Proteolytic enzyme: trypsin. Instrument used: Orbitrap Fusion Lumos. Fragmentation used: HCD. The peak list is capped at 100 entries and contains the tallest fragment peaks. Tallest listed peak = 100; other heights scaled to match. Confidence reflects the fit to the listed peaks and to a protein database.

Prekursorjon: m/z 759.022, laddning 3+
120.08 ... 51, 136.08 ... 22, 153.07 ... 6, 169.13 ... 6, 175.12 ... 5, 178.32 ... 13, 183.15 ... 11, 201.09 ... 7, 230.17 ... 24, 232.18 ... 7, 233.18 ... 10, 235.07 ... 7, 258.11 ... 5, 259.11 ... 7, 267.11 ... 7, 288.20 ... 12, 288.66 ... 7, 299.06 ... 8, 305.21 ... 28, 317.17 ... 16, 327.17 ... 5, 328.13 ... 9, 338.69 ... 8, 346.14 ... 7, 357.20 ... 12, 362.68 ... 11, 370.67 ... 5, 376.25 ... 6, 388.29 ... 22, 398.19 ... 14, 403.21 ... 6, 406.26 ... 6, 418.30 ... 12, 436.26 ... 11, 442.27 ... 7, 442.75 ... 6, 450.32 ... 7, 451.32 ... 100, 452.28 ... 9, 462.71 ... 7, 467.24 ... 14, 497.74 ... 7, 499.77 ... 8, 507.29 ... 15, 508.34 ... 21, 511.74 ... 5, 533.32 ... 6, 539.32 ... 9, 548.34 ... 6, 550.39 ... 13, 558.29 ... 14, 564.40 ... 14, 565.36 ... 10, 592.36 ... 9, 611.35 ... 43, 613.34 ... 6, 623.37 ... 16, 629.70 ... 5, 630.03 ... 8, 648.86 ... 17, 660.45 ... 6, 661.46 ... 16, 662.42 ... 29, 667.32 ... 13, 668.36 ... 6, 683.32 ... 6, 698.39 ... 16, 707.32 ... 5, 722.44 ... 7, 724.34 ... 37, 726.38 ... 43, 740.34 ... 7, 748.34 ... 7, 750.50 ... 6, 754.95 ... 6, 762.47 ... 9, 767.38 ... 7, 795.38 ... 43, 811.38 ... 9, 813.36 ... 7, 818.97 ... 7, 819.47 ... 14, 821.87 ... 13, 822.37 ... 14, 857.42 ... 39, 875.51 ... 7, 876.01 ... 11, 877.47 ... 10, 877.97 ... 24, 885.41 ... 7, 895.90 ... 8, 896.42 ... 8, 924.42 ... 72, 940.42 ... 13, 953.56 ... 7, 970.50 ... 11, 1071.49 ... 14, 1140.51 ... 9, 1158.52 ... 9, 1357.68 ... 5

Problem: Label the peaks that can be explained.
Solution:
mz,ion
451.32,y1
611.35,y2
726.38,y3
857.42,y4
970.50,y5
436.26,b1
507.29,b2
667.32,b3
724.34,b4
795.38,b5
924.42,b6
1071.49,b7
1158.52,b8
1140.51,b8-18
767.38,a5
258.11,internal GAE
120.08,immonium F
305.21,cleaved tag

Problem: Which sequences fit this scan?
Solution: [+304.2071]-MAC[+57.0215]GAEFSM[+15.9949]IMDC[+57.0215]K[+304.2071]
Chance of being right: 0.99

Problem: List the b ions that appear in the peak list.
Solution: b1, b2, b3, b4, b5, b6, b7 and b8.

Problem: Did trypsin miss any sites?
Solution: No, none.